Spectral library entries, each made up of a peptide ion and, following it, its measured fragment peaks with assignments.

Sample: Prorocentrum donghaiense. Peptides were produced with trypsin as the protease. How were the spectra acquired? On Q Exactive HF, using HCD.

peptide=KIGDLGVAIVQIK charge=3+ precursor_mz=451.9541
101.071 182 Imm-Q
104.053 72
110.071 363
115.087 55
117.102 72
120.081 779
129.102 902 y1-18
130.065 50
130.086 250 y1-17
133.086 442
136.075 180
141.102 169 b3-18(2+)
143.118 71
147.112 448 y1
157.096 77
157.133 704
171.112 65
173.129 55
175.119 185
177.111 53
185.128 370
185.165 314
197.127 66
197.165 48
199.180 295
209.102 48
211.108 50
213.158 102
214.191 96 a2
217.134 108
224.139 67
228.134 696 int. GVA
242.148 50
242.186 93 b2
260.197 435 y2
272.127 53
280.142 52
284.197 110 int. VAI
294.180 76
304.357 57
304.391 153
341.217 358 int. IVQ
343.161 53 int. GDLG
368.228 73
370.242 188 y3-18
371.223 382
388.253 200 y3
412.254 100 int. AIVQ
414.232 270 b4
456.242 53
487.323 999 y4
524.263 50
555.310 59
556.343 175 a6
566.326 103 b6-18
584.339 737 b6
600.406 405 y5
655.411 70 a7
671.443 648 y6
675.365 59
683.407 378 b7
714.321 71
754.438 77 b8
811.376 218
Reliability: confident

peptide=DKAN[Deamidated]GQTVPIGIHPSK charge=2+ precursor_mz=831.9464
110.071 95 Imm-H
129.102 242 y1-18
147.077 45
147.113 37 y1
169.134 172
175.119 156
183.149 122
197.128 253
211.144 141
218.114 51
226.118 145 b2-18
234.146 42 y2
235.118 53
280.165 125
297.155 52 b3-18
298.176 207
310.211 102
315.165 41 b3
331.197 361 y3
363.203 53
371.230 45
374.173 49
379.233 43
381.212 101
397.244 82
399.221 39
417.181 86
430.191 92 b4
431.272 140
438.199 34
442.264 50
445.212 31
452.246 163
468.259 39 y4
470.255 154
471.266 46
480.279 99
502.267 142
518.308 104
530.265 44
533.311 40
541.333 92
551.318 111
552.315 40
569.326 202
573.301 46
587.356 35
615.357 157
638.362 32 y6
657.366 999
657.488 51
686.390 230
814.433 31
815.398 36 b8
848.495 367 y8
869.446 187
997.498 97
1006.534 44
1094.556 955
1165.591 173
1233.698 40 y12
1266.655 85
1267.633 38
1353.685 80
Reliability: confident

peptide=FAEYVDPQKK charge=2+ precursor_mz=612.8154
101.071 57 Imm-Q
102.055 68 Imm-E
110.071 484
115.086 52
120.081 706 Imm-F
129.102 350 y1-18
130.086 146 y1-17
136.076 129 Imm-Y
141.102 43
147.112 228 y1
155.081 44
157.060 44
157.133 58
158.092 53
166.061 85
169.096 42
169.133 124
173.092 54
175.119 274
176.106 63
185.128 79
185.164 51
191.117 356 a2
195.088 99
199.180 115
201.086 63
201.123 48
219.112 367 b2
221.128 77
223.154 64
226.118 111
226.155 55
227.175 60
231.112 50
233.131 208
240.133 43
244.165 256
251.150 87
259.139 60
261.125 51
275.208 87 y2
298.117 45
304.375 44
316.127 42
348.155 136 b3
354.215 80 int. PQK
355.067 54
357.068 47
373.219 127
406.206 51
472.284 46
500.318 414 y4
548.281 999
615.349 83 y5
714.414 154 y6
747.393 40
808.401 43
809.412 62
877.476 111 y7
914.495 42
963.455 50
973.534 40
1006.505 92
1086.550 89
Reliability: confident

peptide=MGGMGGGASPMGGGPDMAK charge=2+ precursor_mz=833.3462
104.053 276 Imm-M
110.071 60
120.081 151
129.102 258 y1-18
130.086 121 y1-17
136.075 59
147.112 229 y1
175.119 127
189.069 209 b2
191.118 69
200.139 92 y2-18
213.087 61 int. PD
218.149 202 y2
219.112 70
227.085 32
243.109 80 int. GGGA
246.090 999 b3
258.089 34
281.123 64
284.107 61
284.136 77
301.132 422
303.112 78 int. GGMG
315.111 31
330.141 58
341.127 89
349.136 65
349.191 127 y3
358.153 208
360.134 57
398.150 75
412.193 32
415.172 126
443.172 56
447.225 31
455.168 63
470.184 83
472.195 143
518.263 88
526.210 59
528.315 64
530.187 32 b7-18
543.241 77
557.214 65
561.268 163 y5
566.238 55
601.219 96 b8-18
612.242 160
617.318 46
618.288 106 y6
630.269 32
675.313 156 y7
688.254 61 b9-18
699.278 56
732.335 419 y8
743.279 34
863.376 88 y9
942.415 75 y10-18
960.424 882 y10
1047.459 371 y11
1118.497 122 y12
1175.516 143 y13
1232.539 165 y14
1289.560 322 y15
Reliability: confident

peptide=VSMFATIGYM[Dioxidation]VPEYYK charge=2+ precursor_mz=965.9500
104.053 370 Imm-M
120.081 290 Imm-F
125.071 146
129.102 198 y1-18
136.076 234 Imm-Y
147.113 153 y1
159.091 126
169.097 134 b2-18
175.119 120
187.108 117 b2
197.128 125
215.139 210
219.079 105
219.113 115
227.102 160
228.134 79
251.121 112
256.144 335
268.165 170
279.115 92
282.180 135
284.138 475
300.136 350 b3-18
301.127 77
302.150 145
310.175 165 y2
318.147 109 b3
348.137 84 int. SMF-18
353.256 80
366.147 175 int. SMF
381.249 93
384.122 223 int. GYM[Dioxidation]
390.165 220 int. PEY
398.182 627
419.172 83
437.174 111
473.239 202 y3
483.271 95
502.213 118
511.267 201
520.220 173
604.271 74
605.321 148
619.290 121 b6-18
699.333 999 y5
798.406 111 y6
844.446 77
942.505 302
961.428 126 y7
1029.535 359
1030.536 365
1124.494 130 y8
1176.605 308
1177.607 417
1181.515 668 y9
1272.698 94
1289.693 124
1290.689 185
1294.605 157 y10
1395.650 178 y11
1403.732 151
1404.731 250
1435.756 119
1466.685 112 y12
Reliability: fairly confident